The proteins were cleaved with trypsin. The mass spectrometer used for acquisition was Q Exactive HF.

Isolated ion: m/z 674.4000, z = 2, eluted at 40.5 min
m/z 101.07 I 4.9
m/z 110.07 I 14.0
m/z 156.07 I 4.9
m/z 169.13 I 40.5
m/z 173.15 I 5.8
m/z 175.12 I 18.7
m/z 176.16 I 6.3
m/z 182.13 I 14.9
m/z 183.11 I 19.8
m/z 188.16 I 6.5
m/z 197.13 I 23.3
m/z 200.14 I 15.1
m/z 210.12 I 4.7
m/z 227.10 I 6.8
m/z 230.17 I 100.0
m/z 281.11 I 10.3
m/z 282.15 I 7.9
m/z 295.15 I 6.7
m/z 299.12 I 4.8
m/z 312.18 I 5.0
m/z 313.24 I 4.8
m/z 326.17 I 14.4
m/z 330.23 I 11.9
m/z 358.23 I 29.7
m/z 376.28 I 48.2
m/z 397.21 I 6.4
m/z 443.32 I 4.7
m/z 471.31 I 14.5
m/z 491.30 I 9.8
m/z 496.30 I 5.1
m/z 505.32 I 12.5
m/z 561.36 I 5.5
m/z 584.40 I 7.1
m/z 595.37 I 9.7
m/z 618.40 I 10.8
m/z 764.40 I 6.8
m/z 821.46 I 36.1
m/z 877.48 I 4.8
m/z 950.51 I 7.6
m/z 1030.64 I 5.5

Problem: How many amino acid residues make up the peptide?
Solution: 8 residues.

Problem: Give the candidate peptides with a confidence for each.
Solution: (+229.16)-QILSADDK(+229.16)
Confidence in the match: 0.99
Close rivals: none found

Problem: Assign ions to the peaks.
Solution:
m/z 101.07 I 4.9 [imm Q]
m/z 110.07 I 14.0 [none]
m/z 156.07 I 4.9 [none]
m/z 169.13 I 40.5 [none]
m/z 173.15 I 5.8 [none]
m/z 175.12 I 18.7 [none]
m/z 176.16 I 6.3 [none]
m/z 182.13 I 14.9 [none]
m/z 183.11 I 19.8 [none]
m/z 188.16 I 6.5 [none]
m/z 197.13 I 23.3 [none]
m/z 200.14 I 15.1 [none]
m/z 210.12 I 4.7 [none]
m/z 227.10 I 6.8 [none]
m/z 230.17 I 100.0 [cleaved tag]
m/z 281.11 I 10.3 [none]
m/z 282.15 I 7.9 [none]
m/z 295.15 I 6.7 [none]
m/z 299.12 I 4.8 [none]
m/z 312.18 I 5.0 [none]
m/z 313.24 I 4.8 [none]
m/z 326.17 I 14.4 [none]
m/z 330.23 I 11.9 [a1]
m/z 358.23 I 29.7 [b1]
m/z 376.28 I 48.2 [y1]
m/z 397.21 I 6.4 [none]
m/z 443.32 I 4.7 [a2]
m/z 471.31 I 14.5 [b2]
m/z 491.30 I 9.8 [y2]
m/z 496.30 I 5.1 [none]
m/z 505.32 I 12.5 [none]
m/z 561.36 I 5.5 [none]
m/z 584.40 I 7.1 [b3]
m/z 595.37 I 9.7 [none]
m/z 618.40 I 10.8 [none]
m/z 764.40 I 6.8 [y5]
m/z 821.46 I 36.1 [none]
m/z 877.48 I 4.8 [y6]
m/z 950.51 I 7.6 [none]
m/z 1030.64 I 5.5 [none]